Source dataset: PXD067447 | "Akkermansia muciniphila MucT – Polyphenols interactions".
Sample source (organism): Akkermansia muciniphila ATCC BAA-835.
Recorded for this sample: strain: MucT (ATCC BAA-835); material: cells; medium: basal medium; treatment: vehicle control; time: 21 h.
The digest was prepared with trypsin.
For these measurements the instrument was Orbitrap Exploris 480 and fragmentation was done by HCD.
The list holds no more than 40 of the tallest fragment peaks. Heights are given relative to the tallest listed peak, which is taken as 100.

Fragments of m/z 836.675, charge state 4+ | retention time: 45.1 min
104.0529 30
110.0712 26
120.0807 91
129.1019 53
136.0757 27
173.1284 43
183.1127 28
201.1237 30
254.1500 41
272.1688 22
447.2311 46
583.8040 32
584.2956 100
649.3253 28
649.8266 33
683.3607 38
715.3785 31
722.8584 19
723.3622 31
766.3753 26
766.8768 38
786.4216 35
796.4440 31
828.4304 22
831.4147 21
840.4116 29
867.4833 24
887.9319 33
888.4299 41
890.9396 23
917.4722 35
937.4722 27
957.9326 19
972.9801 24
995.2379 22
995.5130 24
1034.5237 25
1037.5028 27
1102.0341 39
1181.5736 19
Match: KDDPKMTVLLEEAVNSYTKTYMAGNQALGR [0.90]
Chemical formula: C144H235N39O48S2; Monoisotopic mass: 3342.6588 Da; Explained intensity: 35%; Bonds covered: 10 of 29; Source protein: Tetratricopeptide TPR_2 repeat protein (Amuc_0544, B2UP12); Protein positions: 704-733
Fragment ions: imm. M 104.0529, imm. Y 136.0757, b5 584.2956, y7 715.3785, y8 786.4216, y16²⁺ 887.9319, y16²⁺ M+1 888.4299, y9 917.4722, y17²⁺ 937.4722, y18²⁺ 972.9801, y19²⁺ 1037.5028, y20²⁺ 1102.0341, y11 1181.5736